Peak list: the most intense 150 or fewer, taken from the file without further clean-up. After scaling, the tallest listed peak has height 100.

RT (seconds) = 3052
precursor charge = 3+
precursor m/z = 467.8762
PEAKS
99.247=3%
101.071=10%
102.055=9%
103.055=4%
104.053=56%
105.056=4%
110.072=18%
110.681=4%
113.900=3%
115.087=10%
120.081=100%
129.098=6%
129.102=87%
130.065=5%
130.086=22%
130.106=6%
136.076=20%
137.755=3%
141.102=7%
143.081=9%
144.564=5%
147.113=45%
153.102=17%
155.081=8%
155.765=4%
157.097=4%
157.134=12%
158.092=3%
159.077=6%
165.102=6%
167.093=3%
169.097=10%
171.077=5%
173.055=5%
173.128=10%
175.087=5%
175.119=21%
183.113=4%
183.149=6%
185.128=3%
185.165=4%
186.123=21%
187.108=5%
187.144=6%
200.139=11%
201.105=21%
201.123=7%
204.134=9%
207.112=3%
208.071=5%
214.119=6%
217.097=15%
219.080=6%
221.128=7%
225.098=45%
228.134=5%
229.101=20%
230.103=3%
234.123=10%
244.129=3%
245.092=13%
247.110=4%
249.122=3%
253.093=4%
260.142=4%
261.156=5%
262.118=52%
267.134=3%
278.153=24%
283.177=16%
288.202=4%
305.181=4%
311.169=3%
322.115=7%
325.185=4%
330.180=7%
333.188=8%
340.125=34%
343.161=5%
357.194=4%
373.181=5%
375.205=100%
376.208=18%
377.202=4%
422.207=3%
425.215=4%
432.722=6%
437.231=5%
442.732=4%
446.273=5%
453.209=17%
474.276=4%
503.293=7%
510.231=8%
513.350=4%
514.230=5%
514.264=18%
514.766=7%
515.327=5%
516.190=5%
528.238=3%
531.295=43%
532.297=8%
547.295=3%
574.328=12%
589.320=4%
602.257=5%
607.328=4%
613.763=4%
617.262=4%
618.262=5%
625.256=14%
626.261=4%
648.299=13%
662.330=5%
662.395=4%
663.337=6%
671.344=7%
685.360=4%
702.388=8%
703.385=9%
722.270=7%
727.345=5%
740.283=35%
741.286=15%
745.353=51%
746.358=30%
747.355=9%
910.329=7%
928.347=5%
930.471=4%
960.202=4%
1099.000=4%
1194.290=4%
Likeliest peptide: SHDLGDDMGVPMK, 99%
Mods: none; Chemical formula: C57H92N16O21S2; Monoisotopic mass: 1400.6064 Da; Mass error: +0.2 ppm; Cleavages seen: 11 of 12; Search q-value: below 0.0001; Precursor neutral mass: 1400.607 Da
Peak assignments:
immonium M: 104.053
immonium M+i: 105.056
immonium H: 110.072
y1-18: 129.102
y1-17: 130.086
y1-18+i: 130.106
y1: 147.113
b2: 225.098
y2-18: 260.142
y2: 278.153
b3-18: 322.115
b3: 340.125
y3-18: 357.194
y3: 375.205
y3+i: 376.208
a4: 425.215
b4: 453.209
y4: 474.276
b5: 510.231
y5-17: 514.264
y5: 531.295
y5+i: 532.297
b6: 625.256
b6+i: 626.261
y6: 662.330
b7-18: 722.270
b7: 740.283
b7+i: 741.286
b9-18: 910.329
b9: 928.347

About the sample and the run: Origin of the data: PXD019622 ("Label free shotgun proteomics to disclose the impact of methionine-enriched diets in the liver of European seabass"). Organism: Dicentrarchus labrax. European seabass juveniles were fed plant-based diets with four dietary methionine levels (0.77%, 1%, 1.36% and 1.66% w/w; 1% is the reference diet) for 85 days in triplicate tanks. Liver proteomes of three fish per tank (nine per diet) were compared by label-free shotgun proteomics to assess the hepatic response to methionine supplementation. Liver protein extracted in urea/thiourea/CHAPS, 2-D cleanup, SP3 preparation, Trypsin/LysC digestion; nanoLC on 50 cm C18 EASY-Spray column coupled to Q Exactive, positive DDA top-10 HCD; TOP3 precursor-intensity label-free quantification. Experimental condition: material: liver; time: 85 days of feeding. Digestion of the proteins employed trypsin. Instrument of acquisition: Q Exactive.